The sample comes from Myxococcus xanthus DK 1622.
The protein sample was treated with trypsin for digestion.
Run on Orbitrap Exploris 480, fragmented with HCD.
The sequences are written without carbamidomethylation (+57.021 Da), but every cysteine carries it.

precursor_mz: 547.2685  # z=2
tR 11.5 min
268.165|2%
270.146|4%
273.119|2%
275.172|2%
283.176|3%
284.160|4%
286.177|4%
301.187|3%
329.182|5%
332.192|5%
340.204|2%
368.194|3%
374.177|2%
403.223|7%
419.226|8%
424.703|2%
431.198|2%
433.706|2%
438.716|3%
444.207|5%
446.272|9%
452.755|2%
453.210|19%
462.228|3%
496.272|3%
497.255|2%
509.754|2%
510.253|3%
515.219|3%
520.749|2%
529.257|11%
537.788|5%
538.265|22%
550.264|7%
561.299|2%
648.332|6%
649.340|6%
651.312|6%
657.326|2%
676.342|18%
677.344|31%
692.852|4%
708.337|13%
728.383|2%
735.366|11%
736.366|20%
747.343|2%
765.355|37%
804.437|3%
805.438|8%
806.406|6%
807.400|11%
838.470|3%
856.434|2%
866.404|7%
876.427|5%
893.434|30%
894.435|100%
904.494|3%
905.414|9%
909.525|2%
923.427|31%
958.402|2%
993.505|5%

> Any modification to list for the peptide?
Nope.

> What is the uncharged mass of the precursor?
1092.522 Da, which is the difference m/z − 1.00728 multiplied by 2.

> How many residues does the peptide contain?
The peptide has 13 residues.

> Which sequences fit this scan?
GLGTGGTMSGAGK (prob. 99%)

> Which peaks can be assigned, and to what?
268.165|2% ?
270.146|4% ?
273.119|2% int. GTGG
275.172|2% y3
283.176|3% ?
284.160|4% ?
286.177|4% ?
301.187|3% a4
329.182|5% b4
332.192|5% y4
340.204|2% ?
368.194|3% b5-H2O
374.177|2% y9-H2O 2+
403.223|7% ?
419.226|8% y5
424.703|2% y10-H2O 2+
431.198|2% ?
433.706|2% y10 2+
438.716|3% ?
444.207|5% ?
446.272|9% ?
452.755|2% ?
453.210|19% y11-H2O 2+
462.228|3% ?
496.272|3% ?
497.255|2% ?
509.754|2% y12-H2O 2+
510.253|3% y12-H2O 2+ isotope
515.219|3% ?
520.749|2% ?
529.257|11% ?
537.788|5% ?
538.265|22% precursor-H2O 2+
550.264|7% y6
561.299|2% ?
648.332|6% ?
649.340|6% ?
651.312|6% y7
657.326|2% ?
676.342|18% ?
677.344|31% ?
692.852|4% ?
708.337|13% y8
728.383|2% ?
735.366|11% ?
736.366|20% ?
747.343|2% y9-H2O
765.355|37% y9
804.437|3% ?
805.438|8% ?
806.406|6% ?
807.400|11% ?
838.470|3% ?
856.434|2% ?
866.404|7% y10
876.427|5% ?
893.434|30% ?
894.435|100% ?
904.494|3% ?
905.414|9% y11-H2O
909.525|2% ?
923.427|31% y11
958.402|2% ?
993.505|5% ?

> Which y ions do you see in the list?
y3, y4, y5, y6, y7, y8, y9, y10 and y11.

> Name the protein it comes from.
Cystathionine beta-synthase (MXAN_2041, Q1DAQ3), residues 179 to 191.

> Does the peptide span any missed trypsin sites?
It has none.